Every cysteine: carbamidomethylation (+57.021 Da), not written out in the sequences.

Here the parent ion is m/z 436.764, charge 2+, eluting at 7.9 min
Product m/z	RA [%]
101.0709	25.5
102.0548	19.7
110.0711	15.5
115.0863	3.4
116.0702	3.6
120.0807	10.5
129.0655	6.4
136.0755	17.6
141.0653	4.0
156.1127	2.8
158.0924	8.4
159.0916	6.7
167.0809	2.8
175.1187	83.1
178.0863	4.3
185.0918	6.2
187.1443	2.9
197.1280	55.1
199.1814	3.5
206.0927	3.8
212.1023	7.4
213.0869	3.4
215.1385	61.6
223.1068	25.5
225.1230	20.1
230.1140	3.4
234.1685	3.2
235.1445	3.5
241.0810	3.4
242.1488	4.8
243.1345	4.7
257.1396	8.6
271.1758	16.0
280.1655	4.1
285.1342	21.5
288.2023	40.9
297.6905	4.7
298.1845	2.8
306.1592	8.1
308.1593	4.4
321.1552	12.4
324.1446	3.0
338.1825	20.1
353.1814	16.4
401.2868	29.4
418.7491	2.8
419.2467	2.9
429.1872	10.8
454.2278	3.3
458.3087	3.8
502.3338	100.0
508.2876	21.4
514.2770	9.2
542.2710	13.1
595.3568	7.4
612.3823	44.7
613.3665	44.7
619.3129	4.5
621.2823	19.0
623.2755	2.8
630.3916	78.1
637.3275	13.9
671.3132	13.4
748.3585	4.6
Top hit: ELQTIIR, probability 50%; ELQTILR, probability 50%
I/L variants: identical fragment masses.
Measured neutral mass: 871.513 Da
Peak identities, assuming the first:
* 175.1187 = y1
* 288.2023 = y2
* 401.2868 = y3
* 502.3338 = y4
* 630.3916 = y5
* 243.1345 = b2
* 158.0924 = y1-17
* 271.1758 = y2-17
* 612.3823 = y5-18
* 613.3665 = y5-17
* 225.1230 = b2-18
* 353.1814 = b3-18
* 454.2278 = b4-18
* 102.0548 = a1
* 215.1385 = a2
* 212.1023 = int QT-18
* 230.1140 = int QT
* 242.1488 = int LQ
* 101.0709 = immonium Q

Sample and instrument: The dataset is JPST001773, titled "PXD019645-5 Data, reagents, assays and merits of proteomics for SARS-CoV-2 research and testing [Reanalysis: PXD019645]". Deep-scale proteomes of cell line models used in SARS-CoV-2 research (Calu-3, Caco-2, ACE2-transfected A549, Vero E6) and proteome changes upon viral infection of Vero E6 cells, reanalysed here. The peptides result from digestion with trypsin. Source instrument: Orbitrap Fusion Lumos.